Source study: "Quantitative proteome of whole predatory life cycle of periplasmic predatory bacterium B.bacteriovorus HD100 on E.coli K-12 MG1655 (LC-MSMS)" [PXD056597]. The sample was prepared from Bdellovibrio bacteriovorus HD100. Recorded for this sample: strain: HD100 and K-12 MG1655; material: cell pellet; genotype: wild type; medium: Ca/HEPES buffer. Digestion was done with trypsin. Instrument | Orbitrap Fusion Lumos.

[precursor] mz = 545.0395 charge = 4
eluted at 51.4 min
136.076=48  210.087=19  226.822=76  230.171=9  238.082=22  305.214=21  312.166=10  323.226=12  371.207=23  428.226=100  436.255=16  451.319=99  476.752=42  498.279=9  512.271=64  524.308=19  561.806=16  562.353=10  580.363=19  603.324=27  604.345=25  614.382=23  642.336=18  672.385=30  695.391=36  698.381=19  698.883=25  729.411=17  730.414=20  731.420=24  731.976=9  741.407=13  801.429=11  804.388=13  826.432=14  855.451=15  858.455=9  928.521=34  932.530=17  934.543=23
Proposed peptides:
1. [+304.2071]-MPAHNPAVTQMDEK[+304.2071] (high, 99%)
Chemical formula: C81[13C]14H155N21[15N]4O28S2
Precursor mass error: +1.1 ppm
Intensity explained: 51%
Bond coverage: 11 of 13
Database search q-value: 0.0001
Source protein: Putative nitrogen-fixing protein NifU (NifU, Q6MRA2)
Residues: 91-104
Species: Bdellovibrio bacteriovorus
Matched peaks:
136.076=48 [?]  210.087=19 [?]  226.822=76 [?]  230.171=9 [?]  238.082=22 [?]  305.214=21 [tag ion]  312.166=10 [?]  323.226=12 [?]  371.207=23 [b4^2]  428.226=100 [b5^2]  436.255=16 [b1]  451.319=99 [y1]  476.752=42 [b6^2]  498.279=9 [?]  512.271=64 [b7^2]  524.308=19 [?]  561.806=16 [b8^2]  562.353=10 [y2-18]  580.363=19 [y2]  603.324=27 [b9-18^2]  604.345=25 [b3]  614.382=23 [?]  642.336=18 [?]  672.385=30 [?]  695.391=36 [y3]  698.381=19 [?]  698.883=25 [?]  729.411=17 [?]  730.414=20 [?]  731.420=24 [?]  731.976=9 [?]  741.407=13 [b4]  801.429=11 [?]  804.388=13 [?]  826.432=14 [y4]  855.451=15 [b5]  858.455=9 [?]  928.521=34 [?]  932.530=17 [?]  934.543=23 [?]